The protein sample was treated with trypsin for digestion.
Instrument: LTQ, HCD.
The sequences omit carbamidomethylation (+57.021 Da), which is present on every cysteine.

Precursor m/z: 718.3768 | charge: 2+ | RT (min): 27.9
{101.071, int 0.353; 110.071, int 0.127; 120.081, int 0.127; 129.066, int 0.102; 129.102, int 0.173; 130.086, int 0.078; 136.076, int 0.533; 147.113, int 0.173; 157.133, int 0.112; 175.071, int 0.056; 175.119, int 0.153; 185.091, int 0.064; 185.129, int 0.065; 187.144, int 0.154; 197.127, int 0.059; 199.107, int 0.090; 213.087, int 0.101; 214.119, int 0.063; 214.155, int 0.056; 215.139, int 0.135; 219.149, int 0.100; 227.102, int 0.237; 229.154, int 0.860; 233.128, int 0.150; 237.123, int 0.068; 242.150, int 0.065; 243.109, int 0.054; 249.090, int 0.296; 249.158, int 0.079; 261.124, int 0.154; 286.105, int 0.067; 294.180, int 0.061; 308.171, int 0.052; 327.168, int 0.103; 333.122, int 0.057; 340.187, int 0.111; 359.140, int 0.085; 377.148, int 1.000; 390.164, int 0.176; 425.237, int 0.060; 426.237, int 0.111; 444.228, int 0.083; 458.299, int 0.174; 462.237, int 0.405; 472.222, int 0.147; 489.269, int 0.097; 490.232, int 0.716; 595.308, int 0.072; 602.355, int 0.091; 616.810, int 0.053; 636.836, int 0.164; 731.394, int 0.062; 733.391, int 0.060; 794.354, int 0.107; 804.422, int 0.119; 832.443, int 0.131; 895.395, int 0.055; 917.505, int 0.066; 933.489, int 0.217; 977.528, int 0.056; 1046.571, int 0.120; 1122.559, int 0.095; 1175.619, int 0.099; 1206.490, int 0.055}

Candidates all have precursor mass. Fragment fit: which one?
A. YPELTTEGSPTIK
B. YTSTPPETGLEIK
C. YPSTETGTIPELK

Which one? A, YPELTTEGSPTIK. Series b and y, matched ions: 11 for A, 2 for B and 4 for C.

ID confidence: 90%
Matched peaks:
* 147.113 = y1
* 458.299 = y4
* 602.355 = y6
* 731.394 = y7
* 832.443 = y8
* 933.489 = y9
* 1046.571 = y10
* 1175.619 = y11
* 636.836 = y12^2
* 261.124 = b2
* 390.164 = b3
* 129.102 = y1-H2O
* 130.086 = y1-NH3
* 243.109 = b2-H2O
* 233.128 = a2
* 340.187 = internal PEL
* 136.076 = immonium Y